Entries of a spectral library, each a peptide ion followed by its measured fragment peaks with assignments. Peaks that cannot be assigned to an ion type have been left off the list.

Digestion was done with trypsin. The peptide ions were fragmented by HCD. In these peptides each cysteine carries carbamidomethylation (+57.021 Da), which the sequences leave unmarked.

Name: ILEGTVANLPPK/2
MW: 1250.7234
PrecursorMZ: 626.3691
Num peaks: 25
143.12 9 int(VA-28)
147.11 15 y(1)
171.11 2 int(VA)
173.13 6 int(TV-28)
199.18 67 a(2)
201.12 2 int(TV)
215.14 8 int(LE-28)
226.15 2 y(2)-18
227.17 32 b(2)
243.13 9 int(LE)
244.17 19 y(2)
258.14 10 int(GTV)
300.15 2 int(LEG)
323.21 3 y(3)-18
341.22 100 y(3)
454.30 6 y(4)
568.35 7 y(5)
639.38 26 y(6)
738.45 8 y(7)
839.50 2 y(8)
896.52 30 y(9)
1007.55 11 y(10)-18
1008.54 9 y(10)-17
1025.56 37 y(10)
1138.64 8 y(11)
Confidence: 99%

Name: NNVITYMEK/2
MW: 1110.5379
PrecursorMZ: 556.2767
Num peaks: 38
147.11 17 y(1)
185.16 1 int(VI-28)
187.14 1 int(IT-28)
197.13 2 int(IT-18)
201.10 12 a(2)
211.08 3 b(2)-18
212.07 44 b(2)-17
213.16 3 int(VI)
215.14 3 int(IT)
229.09 100 b(2)
233.09 2 int(ME-28)
237.12 8 int(TY-28)
258.14 21 y(2)-18
261.09 11 int(ME)
265.12 18 int(TY)
276.16 25 y(2)
296.20 3 int(VIT-18)
300.17 3 a(3)
310.15 2 b(3)-18
311.13 19 b(3)-17
314.21 2 int(VIT)
328.16 43 b(3)
360.19 17 int(ITY-18)
378.20 10 int(ITY)
389.19 2 y(3)-18
396.16 8 int(TYM)
407.20 43 y(3)
424.15 6 int(YME)
525.20 9 int(TYME)
547.76 3 precursor-17^2
552.25 2 y(4)-18
570.26 31 y(4)
653.29 3 y(5)-18
671.31 88 y(5)
766.38 3 y(6)-18
784.39 89 y(6)
883.46 33 y(7)
980.48 2 y(8)-17
Confidence: 99%

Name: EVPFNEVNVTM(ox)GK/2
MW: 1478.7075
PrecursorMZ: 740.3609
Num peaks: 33
147.11 4 y(1)
186.12 4 y(2)-18
201.12 69 a(2)
204.13 27 y(2)
211.11 7 b(2)-18
217.13 100 int(PF-28)
229.12 16 b(2)
245.13 52 int(PF)
287.17 4 y(3)-64
308.16 5 b(3)-18
343.16 8 int(NEV)
351.17 25 y(3)
359.17 41 int(PFN)
388.22 15 y(4)-64
452.22 45 y(4)
488.21 50 int(PFNE)
551.29 27 y(5)
587.28 22 b(5)
594.31 39 y(11)-64^2
601.33 30 y(6)-64
617.80 33 y(11)-17^2
626.30 83 y(11)^2
665.33 53 y(6)
700.40 25 y(7)-64
764.40 39 y(7)
829.44 6 y(8)-64
893.44 26 y(8)
943.48 40 y(9)-64
1007.48 76 y(9)
1137.53 6 y(10)-17
1154.55 31 y(10)
1187.60 24 y(11)-64
1251.60 31 y(11)
Confidence: 99%

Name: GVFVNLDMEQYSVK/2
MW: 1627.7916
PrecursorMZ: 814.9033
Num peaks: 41
147.11 16 y(1)
157.10 19 b(2)
200.14 10 int(NL-28)
214.12 10 int(VN)
219.15 51 int(VF-28)
228.13 13 int(NL)
246.18 8 y(2)
247.14 20 int(VF)
258.11 5 int(EQ)
261.09 2 int(ME)
304.17 93 b(3)
327.20 2 int(VNL)
333.21 30 y(3)
343.16 8 int(NLD)
361.19 19 int(FVN)
375.24 10 a(4)
376.12 4 int(DME)
389.15 6 int(MEQ)
403.24 6 b(4)
442.23 2 int(VNLD)
474.20 5 int(NLDM)
496.28 32 y(4)
500.25 13 b(5)-17
504.18 9 int(DMEQ)
517.28 2 b(5)
606.33 4 y(5)-18
613.33 6 b(6)-17
624.34 24 y(5)
630.36 5 b(6)
735.37 4 y(6)-18
753.38 24 y(6)
884.42 40 y(7)
999.44 85 y(8)
1112.53 48 y(9)
1208.56 5 y(10)-18
1209.54 18 y(10)-17
1226.57 100 y(10)
1308.62 6 y(11)-17
1325.64 29 y(11)
1472.72 6 y(12)
1473.72 7 y(12) isotope
Confidence: 99%